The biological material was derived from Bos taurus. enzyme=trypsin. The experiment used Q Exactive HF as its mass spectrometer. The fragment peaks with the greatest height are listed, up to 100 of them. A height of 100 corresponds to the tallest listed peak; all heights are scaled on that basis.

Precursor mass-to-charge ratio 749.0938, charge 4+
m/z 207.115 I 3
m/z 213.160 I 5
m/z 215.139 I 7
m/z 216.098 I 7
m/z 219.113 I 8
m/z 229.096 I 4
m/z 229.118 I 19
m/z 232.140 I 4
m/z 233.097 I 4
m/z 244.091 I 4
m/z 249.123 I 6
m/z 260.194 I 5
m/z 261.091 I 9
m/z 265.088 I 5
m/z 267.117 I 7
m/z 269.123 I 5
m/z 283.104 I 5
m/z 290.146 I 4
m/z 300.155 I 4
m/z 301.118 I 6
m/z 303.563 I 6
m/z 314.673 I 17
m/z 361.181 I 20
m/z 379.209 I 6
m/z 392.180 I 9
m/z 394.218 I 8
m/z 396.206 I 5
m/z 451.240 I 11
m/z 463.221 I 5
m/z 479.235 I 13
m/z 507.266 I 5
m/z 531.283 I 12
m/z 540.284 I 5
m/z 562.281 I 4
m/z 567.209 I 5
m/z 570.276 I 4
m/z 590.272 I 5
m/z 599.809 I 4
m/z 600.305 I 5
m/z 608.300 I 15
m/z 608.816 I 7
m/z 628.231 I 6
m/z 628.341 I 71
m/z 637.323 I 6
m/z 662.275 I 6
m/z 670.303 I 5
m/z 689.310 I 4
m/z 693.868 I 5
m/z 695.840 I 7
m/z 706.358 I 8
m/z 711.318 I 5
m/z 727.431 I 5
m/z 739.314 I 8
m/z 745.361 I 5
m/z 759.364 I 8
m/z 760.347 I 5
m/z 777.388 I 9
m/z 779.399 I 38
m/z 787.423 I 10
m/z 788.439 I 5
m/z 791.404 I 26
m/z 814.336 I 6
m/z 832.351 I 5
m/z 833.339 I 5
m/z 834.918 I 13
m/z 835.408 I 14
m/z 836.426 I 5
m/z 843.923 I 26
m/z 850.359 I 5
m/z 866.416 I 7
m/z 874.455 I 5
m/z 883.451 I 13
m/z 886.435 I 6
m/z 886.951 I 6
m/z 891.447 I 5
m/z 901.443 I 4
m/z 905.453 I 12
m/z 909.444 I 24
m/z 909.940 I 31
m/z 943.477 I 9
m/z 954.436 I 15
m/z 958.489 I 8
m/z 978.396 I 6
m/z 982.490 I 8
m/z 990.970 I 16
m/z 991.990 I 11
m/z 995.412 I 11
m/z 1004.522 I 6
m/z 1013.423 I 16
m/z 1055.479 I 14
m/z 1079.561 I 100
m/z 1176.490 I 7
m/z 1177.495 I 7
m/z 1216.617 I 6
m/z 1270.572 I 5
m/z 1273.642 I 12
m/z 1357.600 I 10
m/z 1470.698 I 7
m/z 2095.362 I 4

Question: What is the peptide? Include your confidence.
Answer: VGDFNESTYYMEGNLGHPVFQTQFGR (confidence 0.99)

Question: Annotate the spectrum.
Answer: 232.140: y2+; 379.209: y3+; 507.266: y4+; 883.451: y7+; 1079.561: y9+; 540.284: y9++; 1216.617: y10+; 608.816: y10++; 1273.642: y11+; 637.323: y11++; 693.868: y12++; 779.399: y14++; 843.923: y15++; 909.444: y16++; 990.970: y17++; 662.275: b6+; 850.359: b8+; 1013.423: b9+; 1176.490: b10+; 866.416: y7-NH3+; 531.283: y9-H2O++; 599.809: y10-H2O++; 600.305: y10-NH3++; 834.918: y15-H2O++; 835.408: y15-NH3++; 832.351: b8-H2O+; 833.339: b8-NH3+; 995.412: b9-H2O+; 909.940: y16++ M+1; 1177.495: b10+ M+1

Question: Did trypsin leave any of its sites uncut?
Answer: Missed cleavages: none.